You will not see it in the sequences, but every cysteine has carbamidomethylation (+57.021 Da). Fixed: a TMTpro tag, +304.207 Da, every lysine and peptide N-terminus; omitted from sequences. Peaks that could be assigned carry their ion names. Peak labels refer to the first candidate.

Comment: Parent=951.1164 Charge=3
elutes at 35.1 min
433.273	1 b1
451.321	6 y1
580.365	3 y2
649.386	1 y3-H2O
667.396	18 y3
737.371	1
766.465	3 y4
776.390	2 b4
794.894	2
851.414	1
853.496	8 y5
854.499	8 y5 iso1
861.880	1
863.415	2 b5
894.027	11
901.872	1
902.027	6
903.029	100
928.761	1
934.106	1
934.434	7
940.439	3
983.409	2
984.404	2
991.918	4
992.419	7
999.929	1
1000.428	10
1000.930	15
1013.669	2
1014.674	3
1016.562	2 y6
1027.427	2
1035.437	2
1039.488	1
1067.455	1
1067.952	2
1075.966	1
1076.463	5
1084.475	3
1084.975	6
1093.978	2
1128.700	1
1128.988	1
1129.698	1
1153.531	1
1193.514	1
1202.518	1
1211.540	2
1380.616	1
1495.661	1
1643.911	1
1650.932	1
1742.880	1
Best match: QNNDSSSNNNNNNNYSVSEK
Confidence in the match: probable, 90%
Modified residues: only the fixed ones
Elemental formula: C101[13C]14H181N33[15N]4O47
Mass error: +0.4 ppm
Matched intensity: 19%
From protein: RNA helicase (PF3D7_1459000, Q8IKP1)
Position in protein: 210-229
Neutral mass: 2850.327 Da
Residues whose order the peaks leave open: N2-D4, S6-N14

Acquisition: Species of origin: Plasmodium falciparum 3D7. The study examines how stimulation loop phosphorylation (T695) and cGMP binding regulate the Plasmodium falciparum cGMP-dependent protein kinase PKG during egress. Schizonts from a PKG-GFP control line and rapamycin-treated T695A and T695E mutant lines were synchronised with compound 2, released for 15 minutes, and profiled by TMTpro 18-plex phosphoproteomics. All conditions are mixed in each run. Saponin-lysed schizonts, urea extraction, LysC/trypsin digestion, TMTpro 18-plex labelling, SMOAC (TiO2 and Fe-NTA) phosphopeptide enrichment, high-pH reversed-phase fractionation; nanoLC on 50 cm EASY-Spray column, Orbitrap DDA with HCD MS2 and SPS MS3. Conditions of this sample: strain: 3D7; material: schizonts; treatment: compound 2 for 2 h then washout for 15 min; extract: phosphopeptides (SMOAC TiO2 and Fe-NTA), high pH reversed-phase fraction; tmt mix: PKG-GFP control, pkg T695A and pkg T695E lines (rapamycin treated), 3 biological x 2 technical replicates; fraction: 4. Digestion was done with trypsin. Fragmentation: CID; instrument: Orbitrap Eclipse.